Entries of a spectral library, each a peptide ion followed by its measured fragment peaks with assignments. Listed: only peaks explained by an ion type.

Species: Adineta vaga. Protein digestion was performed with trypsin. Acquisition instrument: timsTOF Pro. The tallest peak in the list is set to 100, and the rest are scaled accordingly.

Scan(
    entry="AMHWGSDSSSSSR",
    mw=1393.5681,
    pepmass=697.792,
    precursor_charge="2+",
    ms2={322.130: (15, "b3-H2O"), 340.142: (27, "b3"), 349.181: (3, "y3"), 498.225: (3, "a4"), 519.217: (3, "y10-H2O 2+"), 519.713: (6, "y10-NH3 2+"), 526.225: (8, "b4"), 528.220: (3, "y10 2+"), 565.236: (2, "b5-H2O"), 583.246: (6, "b5"), 596.751: (100, "y11 2+"), 610.282: (17, "y6"), 653.263: (3, "y12-H2O 2+"), 662.268: (6, "y12 2+"), 670.279: (9, "b6"), 688.789: (7, "precursor-H2O 2+"), 725.304: (5, "y7"), 785.307: (3, "b7"), 812.332: (12, "y8"), 851.343: (3, "y9-H2O"), 869.357: (63, "y9"), 1037.443: (3, "y10-H2O"), 1038.402: (7, "y10-NH3"), 1055.444: (47, "y10"), 1192.495: (7, "y11")}
)
ID confidence: 99%

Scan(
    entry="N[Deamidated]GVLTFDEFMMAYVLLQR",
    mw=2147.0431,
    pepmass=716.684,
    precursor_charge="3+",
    ms2={303.175: (28, "y2"), 416.262: (35, "y3"), 468.241: (5, "b5-H2O"), 529.345: (80, "y4"), 628.416: (100, "y5"), 633.323: (7, "b6"), 730.346: (10, "b7-H2O"), 748.346: (7, "b7"), 791.475: (67, "y6"), 859.378: (11, "b8-H2O"), 862.516: (73, "y7"), 877.393: (36, "b8"), 993.556: (50, "y8"), 1024.461: (16, "b9"), 1025.459: (18, "b9 13C")}
)
ID confidence: 95%

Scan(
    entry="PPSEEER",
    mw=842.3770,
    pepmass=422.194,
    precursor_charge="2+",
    ms2={282.144: (1, "b3"), 304.164: (5, "y2"), 373.670: (6, "y6 2+"), 411.187: (2, "b4"), 433.212: (3, "y3"), 562.249: (6, "y4"), 572.219: (1, "int PSEEE"), 631.273: (2, "y5-H2O"), 632.251: (1, "y5-NH3"), 649.279: (51, "y5"), 728.319: (4, "y6-H2O"), 729.311: (7, "y6-NH3"), 746.331: (100, "y6")}
)
ID confidence: 98%